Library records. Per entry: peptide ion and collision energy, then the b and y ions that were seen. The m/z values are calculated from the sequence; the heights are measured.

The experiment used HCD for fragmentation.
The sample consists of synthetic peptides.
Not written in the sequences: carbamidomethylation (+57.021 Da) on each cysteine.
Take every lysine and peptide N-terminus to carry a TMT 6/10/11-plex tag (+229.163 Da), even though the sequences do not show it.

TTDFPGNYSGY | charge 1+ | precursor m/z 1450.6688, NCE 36
331.218	90	b1
432.266	50	b2
547.292	999	b3
694.361	150	b4
757.315	30	y7
791.414	30	b5
848.435	40	b6
962.478	70	b7
1125.541	10	b8

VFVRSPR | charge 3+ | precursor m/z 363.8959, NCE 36
136.589	20	y2^2
175.119	589	y1
180.106	20	y3^2
258.156	30	y4^2
272.172	280	y2
307.690	50	y5^2
329.239	999	b1
359.204	400	y3
366.242	310	b4^2
381.224	220	y6^2
409.758	120	b5^2
476.307	809	b2
515.305	20	y4
575.375	130	b3
614.373	20	y5
761.442	40	y6

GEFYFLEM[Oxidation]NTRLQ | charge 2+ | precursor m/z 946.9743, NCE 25
416.234	666	b2
563.303	666	b3
726.366	666	b4
778.388	333	y6
817.398	999	b11^2
873.434	666	b5
873.940	999	b12^2
907.430	333	y7
986.518	333	b6
1020.514	333	y8
1115.561	666	b7

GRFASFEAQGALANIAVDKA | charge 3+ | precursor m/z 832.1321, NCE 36
374.719	20	b5^2
443.293	20	b2
447.313	559	y2
448.253	30	b6^2
512.774	220	b7^2
548.293	70	b8^2
562.340	290	y3
612.322	250	b9^2
640.833	649	b10^2
661.398	360	b4
676.351	999	b11^2
732.445	629	y5
732.893	539	b12^2
768.412	340	b13^2
825.433	609	b14^2
845.529	160	y6
873.983	30	y15^2
881.976	120	b15^2
895.499	40	b6
917.494	80	b16^2
959.572	200	y7
1024.541	110	b7
1030.609	160	y8
1095.578	50	b8
1143.693	40	y9
1223.637	30	b9
1271.752	40	y11
1280.658	40	b10
1351.696	90	b11
1464.780	20	b12

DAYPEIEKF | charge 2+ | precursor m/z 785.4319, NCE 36
345.197	460	b1
416.234	579	b2
523.344	280	y2
579.298	689	b3
652.387	200	y3
702.892	140	b8^2
765.471	210	y4
805.393	310	b5
894.513	80	y5
918.477	130	b6
991.566	999	y6
1047.520	170	b7
1154.630	180	y7
1225.667	160	y8

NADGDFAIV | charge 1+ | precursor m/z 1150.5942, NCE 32
344.213	250	b1
415.250	160	b2
530.277	579	b3
587.299	80	b4
702.326	999	b5
849.394	529	b6
920.431	879	b7
1033.515	350	b8

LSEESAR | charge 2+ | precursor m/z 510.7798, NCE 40
175.119	999	y1
246.156	70	y2
333.188	270	y3
343.254	120	b1
430.286	140	b2
462.231	150	y4
559.329	290	b3
591.273	50	y5
678.305	210	y6
688.371	340	b4
775.404	270	b5

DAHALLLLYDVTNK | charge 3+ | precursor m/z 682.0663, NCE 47
277.150	869	b3^2
312.669	999	b4^2
345.197	50	b1
369.211	450	b5^2
376.276	100	y1
416.234	130	b2
425.753	110	b6^2
490.319	80	y2
553.293	150	b3
591.366	100	y3
624.330	160	b4
690.435	40	y4
737.414	70	b5
805.462	20	y5
850.498	20	b6
968.525	10	y6

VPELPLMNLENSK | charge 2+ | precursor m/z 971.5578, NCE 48
329.239	999	b1
376.276	210	y1
426.291	60	b2
463.308	170	y2
555.334	290	b3
577.351	130	y3
668.418	80	b4
706.393	80	y4
765.471	10	b5
819.477	40	y5
878.555	10	b6
933.520	30	y6
1064.561	10	y7